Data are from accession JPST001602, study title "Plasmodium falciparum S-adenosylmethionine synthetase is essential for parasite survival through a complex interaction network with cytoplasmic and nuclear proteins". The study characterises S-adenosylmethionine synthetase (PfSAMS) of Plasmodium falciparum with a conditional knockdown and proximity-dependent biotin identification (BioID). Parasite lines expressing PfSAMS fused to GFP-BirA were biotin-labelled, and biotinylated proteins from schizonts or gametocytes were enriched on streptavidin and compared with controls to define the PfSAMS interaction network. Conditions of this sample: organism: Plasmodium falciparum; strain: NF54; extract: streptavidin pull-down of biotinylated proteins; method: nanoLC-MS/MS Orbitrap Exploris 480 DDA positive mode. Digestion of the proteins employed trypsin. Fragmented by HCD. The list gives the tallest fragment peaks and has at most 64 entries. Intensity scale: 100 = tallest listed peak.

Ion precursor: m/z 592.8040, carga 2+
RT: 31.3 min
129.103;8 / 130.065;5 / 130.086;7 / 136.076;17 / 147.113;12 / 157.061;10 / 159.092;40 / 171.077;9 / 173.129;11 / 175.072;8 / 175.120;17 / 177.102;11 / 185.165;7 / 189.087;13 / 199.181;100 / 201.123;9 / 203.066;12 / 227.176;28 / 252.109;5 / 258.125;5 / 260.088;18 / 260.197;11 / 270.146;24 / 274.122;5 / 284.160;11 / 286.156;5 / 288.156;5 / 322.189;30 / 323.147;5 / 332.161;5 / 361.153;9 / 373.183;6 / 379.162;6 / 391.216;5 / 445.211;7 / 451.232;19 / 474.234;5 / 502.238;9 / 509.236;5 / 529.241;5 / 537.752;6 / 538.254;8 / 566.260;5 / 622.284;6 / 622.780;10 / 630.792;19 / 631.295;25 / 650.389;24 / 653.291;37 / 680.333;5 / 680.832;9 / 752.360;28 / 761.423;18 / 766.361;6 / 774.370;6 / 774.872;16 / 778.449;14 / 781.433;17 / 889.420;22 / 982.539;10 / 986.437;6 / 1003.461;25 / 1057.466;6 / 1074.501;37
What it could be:
* SDGFQGFSVIK, firm
PTMs: none
Precursor error: +5.2 ppm
Explained intensity: 16%
Bond coverage: 6 of 10
Measured neutral mass: 1183.593 Da
Order not fixed by the main ion series: S1-D2, G6-V9
Annotation: 129.10 = y1-H2O; 130.09 = y1-NH3; 147.11 = y1; 175.07 = a2; 203.07 = b2; 260.09 = b3; 260.20 = y2; 650.39 = y6; 761.42 = y7-NH3; 778.45 = y7; 982.54 = y9
Likely interfering peptide: ILSTVWANHVSDEFR (3+), giving 175.12 = y1; 227.18 = b2; 322.19 = y2; 451.23 = y3; 566.26 = y4; 653.29 = y5; 752.36 = y6; 889.42 = y7; 1003.46 = y8; 1074.50 = y9